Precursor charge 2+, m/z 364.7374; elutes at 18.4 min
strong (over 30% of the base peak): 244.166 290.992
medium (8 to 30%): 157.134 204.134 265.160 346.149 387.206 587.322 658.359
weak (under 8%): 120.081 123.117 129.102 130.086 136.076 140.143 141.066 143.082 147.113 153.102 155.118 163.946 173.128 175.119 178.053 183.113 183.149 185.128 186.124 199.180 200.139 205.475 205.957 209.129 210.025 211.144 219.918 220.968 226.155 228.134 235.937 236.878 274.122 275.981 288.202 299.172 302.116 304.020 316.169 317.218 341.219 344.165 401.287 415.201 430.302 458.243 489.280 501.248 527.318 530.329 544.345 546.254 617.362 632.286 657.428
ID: ALNLIGK
Assignment confidence: 90%
Elemental formula: C33H61N9O9
Explained intensity: 17%
Cleavages seen: 6 of 6
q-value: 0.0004
Order not fixed by the main ion series: none
Annotation:
129.102	y1-H2O
130.086	y1-NH3
147.113	y1
157.134	a2
185.128	b2
186.124	y2-H2O
204.134	y2
299.172	b3
317.218	y3
430.302	y4
527.318	y5-NH3
544.345	y5
657.428	y6

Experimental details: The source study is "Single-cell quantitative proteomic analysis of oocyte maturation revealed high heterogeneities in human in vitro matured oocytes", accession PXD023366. The analysed material came from Homo sapiens. Single-cell label-free proteomics compared human oocytes at the germinal vesicle (immature) stage with metaphase II oocytes matured in vitro or in vivo, to describe protein changes during maturation and heterogeneity of in vitro matured oocytes. Several oocytes were often taken from the same donor. Sample details: material: oocyte (single cell); time: germinal vesicle stage; treatment: none (immature). Protease used: trypsin. Fragmentation: HCD; instrument: Q Exactive HF.